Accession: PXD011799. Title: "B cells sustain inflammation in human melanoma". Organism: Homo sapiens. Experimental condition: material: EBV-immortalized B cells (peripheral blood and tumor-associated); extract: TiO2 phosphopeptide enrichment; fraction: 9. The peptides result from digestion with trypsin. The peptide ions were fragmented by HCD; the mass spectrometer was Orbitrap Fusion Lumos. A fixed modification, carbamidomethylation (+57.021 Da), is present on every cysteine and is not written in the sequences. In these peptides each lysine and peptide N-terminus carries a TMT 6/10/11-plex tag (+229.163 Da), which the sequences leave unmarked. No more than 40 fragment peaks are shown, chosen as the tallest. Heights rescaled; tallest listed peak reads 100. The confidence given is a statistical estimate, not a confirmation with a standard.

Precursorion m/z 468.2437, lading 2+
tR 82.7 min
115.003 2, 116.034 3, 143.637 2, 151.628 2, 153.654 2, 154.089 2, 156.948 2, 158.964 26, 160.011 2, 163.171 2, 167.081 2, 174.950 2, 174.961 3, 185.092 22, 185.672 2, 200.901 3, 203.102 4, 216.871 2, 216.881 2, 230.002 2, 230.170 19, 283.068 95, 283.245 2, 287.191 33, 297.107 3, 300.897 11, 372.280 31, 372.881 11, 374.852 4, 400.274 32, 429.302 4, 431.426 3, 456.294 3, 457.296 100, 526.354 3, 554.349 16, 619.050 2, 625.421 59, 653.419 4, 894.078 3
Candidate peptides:
* GLGPVPS(ph) [confident]
Modifications: phosphorylation on S7
Molecular formula: C36[13C]4H68N8[15N]O14P
Matched intensity: 79%
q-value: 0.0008
Protein match: Protein scribble homolog (SCRIB, Q14160)
Location: 1649-1655
Organism: Homo sapiens
Measured neutral mass: 934.473 Da
Assignments:
115.003 2 n/a, 116.034 3 n/a, 143.637 2 n/a, 151.628 2 n/a, 153.654 2 n/a, 154.089 2 n/a, 156.948 2 n/a, 158.964 26 n/a, 160.011 2 n/a, 163.171 2 n/a, 167.081 2 n/a, 174.950 2 n/a, 174.961 3 n/a, 185.092 22 y2-H3PO4, 185.672 2 n/a, 200.901 3 n/a, 203.102 4 n/a, 216.871 2 n/a, 216.881 2 n/a, 230.002 2 n/a, 230.170 19 tag ion, 283.068 95 y2, 283.245 2 n/a, 287.191 33 b1, 297.107 3 n/a, 300.897 11 n/a, 372.280 31 a2, 372.881 11 n/a, 374.852 4 n/a, 400.274 32 b2, 429.302 4 a3, 431.426 3 n/a, 456.294 3 n/a, 457.296 100 b3, 526.354 3 a4, 554.349 16 b4, 619.050 2 n/a, 625.421 59 a5, 653.419 4 b5, 894.078 3 n/a